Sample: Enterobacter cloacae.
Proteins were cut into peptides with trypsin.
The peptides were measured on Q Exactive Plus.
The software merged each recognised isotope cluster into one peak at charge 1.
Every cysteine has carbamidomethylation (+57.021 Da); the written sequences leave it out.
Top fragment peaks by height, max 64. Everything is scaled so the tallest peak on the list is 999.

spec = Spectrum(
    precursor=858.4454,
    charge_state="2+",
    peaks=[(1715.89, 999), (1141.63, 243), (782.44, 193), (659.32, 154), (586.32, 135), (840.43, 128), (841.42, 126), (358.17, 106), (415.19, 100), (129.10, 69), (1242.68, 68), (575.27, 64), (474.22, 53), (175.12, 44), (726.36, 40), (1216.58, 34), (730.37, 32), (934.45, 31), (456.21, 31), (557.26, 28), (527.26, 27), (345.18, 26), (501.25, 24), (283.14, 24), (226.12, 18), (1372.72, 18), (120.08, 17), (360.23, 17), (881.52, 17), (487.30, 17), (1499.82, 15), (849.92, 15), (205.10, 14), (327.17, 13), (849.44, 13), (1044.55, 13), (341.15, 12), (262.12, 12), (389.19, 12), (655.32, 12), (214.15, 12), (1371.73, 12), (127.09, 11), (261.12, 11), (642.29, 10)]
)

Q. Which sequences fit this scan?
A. TDKETPYVPVPEGGVK
P(correct): 99%

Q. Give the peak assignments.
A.
360.23	y4
586.32	y6
782.44	y8
881.52	y9
1141.63	y11
1242.68	y12
1371.73	y13
1499.82	y14
345.18	b3
474.22	b4
575.27	b5
934.45	b8
129.10	y1-H2O
327.17	b3-H2O
456.21	b4-H2O
557.26	b5-H2O
849.44	precursor-H2O²⁺
1715.89	precursor
341.15	internal PEGG

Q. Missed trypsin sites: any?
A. The count is 1, after K3.